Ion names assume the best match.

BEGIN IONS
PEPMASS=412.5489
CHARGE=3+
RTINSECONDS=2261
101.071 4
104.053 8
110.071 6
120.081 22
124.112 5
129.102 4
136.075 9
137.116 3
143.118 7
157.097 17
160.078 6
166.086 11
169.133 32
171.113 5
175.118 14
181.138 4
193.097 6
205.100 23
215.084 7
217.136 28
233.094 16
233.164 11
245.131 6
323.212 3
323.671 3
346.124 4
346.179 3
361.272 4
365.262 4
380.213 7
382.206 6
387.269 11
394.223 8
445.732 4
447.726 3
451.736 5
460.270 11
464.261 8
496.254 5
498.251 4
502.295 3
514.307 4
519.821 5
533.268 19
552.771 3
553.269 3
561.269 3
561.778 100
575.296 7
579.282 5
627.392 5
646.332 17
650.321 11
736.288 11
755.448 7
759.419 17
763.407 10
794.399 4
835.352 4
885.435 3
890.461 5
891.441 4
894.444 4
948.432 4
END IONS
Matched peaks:
136.08	Imm-Y
143.12	a2
171.11	b2
175.12	y1
387.27	y3
394.22	y6^2
451.74	y7^2
502.30	y4
533.27	y8^2
552.77	y9-H2O^2
553.27	y9-NH3^2
561.78	y9^2
885.44	y7-NH3
948.43	b8
Proposed peptides:
1) LGYDREDVLR (firm, 99%)
Chemical formula: C53H86N16O18 | Monoisotopic mass: 1234.6306 Da | Mass error: -4.6 ppm | Share of listed intensity explained: 32% | Backbone bonds with an ion: 8 of 9 | From protein: Probable ribonuclease ZC3H12D (ZC3H12D, A2A288) | Species: Homo sapiens | Residues whose order the peaks leave open: R5-E6

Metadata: organism=Homo sapiens. Sample conditions: extract: whole proteome; method: triplex SILAC (light/medium/heavy), basic reversed-phase fractionation, Q Exactive; silac mix: light lenalidomide 1 uM, medium lenalidomide 10 uM, heavy DMSO; fraction: 16. Proteins were proteolysed with trypsin. MS/MS fragmentation: HCD.